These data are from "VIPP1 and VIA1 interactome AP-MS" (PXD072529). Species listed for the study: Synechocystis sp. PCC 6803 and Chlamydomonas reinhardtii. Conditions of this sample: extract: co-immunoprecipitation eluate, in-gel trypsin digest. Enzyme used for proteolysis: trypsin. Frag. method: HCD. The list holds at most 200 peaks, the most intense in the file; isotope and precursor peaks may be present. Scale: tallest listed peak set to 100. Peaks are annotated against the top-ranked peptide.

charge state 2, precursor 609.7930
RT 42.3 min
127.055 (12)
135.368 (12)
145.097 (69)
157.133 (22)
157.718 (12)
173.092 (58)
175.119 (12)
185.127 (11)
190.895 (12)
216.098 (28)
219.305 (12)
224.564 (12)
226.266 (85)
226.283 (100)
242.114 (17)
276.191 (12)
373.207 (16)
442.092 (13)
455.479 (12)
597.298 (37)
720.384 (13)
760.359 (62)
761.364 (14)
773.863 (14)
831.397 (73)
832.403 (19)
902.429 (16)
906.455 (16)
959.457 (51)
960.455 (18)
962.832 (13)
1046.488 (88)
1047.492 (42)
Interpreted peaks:
- 175.119: y_1
- 597.298: y_5
- 760.359: y_6
- 831.397: y_7
- 902.429: y_8
- 959.457: y_9
- 1046.488: y_10
- 173.092: b_2
- 242.114: b_3-H2O
- 145.097: a_2
- 216.098: internal ASG
- 761.364: y_6 13C
- 832.403: y_7 13C
- 960.455: y_9 13C
- 1047.492: y_10 13C
Best hit: TASGAAYSTSFR (prob. 0.99)
Modifications: none
Formula: C52H79N15O19
Calculated monoisotopic mass: 1217.5677 Da
Backbone bonds with an ion: 7 of 11
Order taken from the database: T1-A2, S8-F11